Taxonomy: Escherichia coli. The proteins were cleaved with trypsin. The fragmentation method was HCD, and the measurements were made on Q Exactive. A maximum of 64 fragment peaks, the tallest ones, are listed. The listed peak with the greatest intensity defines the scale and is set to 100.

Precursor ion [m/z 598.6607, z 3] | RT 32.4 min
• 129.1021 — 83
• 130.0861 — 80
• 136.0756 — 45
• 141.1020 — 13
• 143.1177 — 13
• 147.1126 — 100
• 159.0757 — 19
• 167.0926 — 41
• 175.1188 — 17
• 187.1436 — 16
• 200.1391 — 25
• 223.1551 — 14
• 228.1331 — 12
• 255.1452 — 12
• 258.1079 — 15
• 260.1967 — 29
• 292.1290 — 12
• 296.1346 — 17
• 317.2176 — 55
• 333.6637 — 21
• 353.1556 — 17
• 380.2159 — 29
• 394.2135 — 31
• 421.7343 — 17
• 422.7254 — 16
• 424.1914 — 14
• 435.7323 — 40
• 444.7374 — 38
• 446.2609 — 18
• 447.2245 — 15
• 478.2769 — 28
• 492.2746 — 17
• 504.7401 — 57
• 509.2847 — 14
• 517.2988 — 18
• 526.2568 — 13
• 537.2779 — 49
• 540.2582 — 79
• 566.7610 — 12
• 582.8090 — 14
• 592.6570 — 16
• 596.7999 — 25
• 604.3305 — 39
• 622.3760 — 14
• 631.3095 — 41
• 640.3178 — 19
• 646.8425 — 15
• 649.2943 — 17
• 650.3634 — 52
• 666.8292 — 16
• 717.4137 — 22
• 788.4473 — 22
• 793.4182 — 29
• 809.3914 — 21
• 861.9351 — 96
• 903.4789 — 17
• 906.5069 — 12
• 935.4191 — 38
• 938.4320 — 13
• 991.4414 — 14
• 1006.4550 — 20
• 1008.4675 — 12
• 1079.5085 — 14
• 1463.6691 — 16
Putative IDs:
- (cam)-TGHALLHTLYQQNLK (confidence 65%)
- TGH(cam)ALLHTLYQQNLK (confidence 5%)
- another sequence or form (confidence 30%)
The doubt is over which residue is modified.
Observed mass: 1792.960 Da
Peak assignments, assuming the first:
y1+	147.1126
y1-H2O+	129.1021
y1-NH3+	130.0861
b6+	650.3634
b5+	537.2779
Y immonium	136.0756
b8-H2O++	435.7323
b8++	444.7374
b7++	394.2135
y2+	260.1967
y6+	793.4182
b1+	159.0757
b9-H2O++	492.2746
b3+	353.1556
precursor-H2O+++	592.6570
b11++	646.8425
a5+	509.2847
b10++	582.8090
b4+	424.1914
y7+	906.5069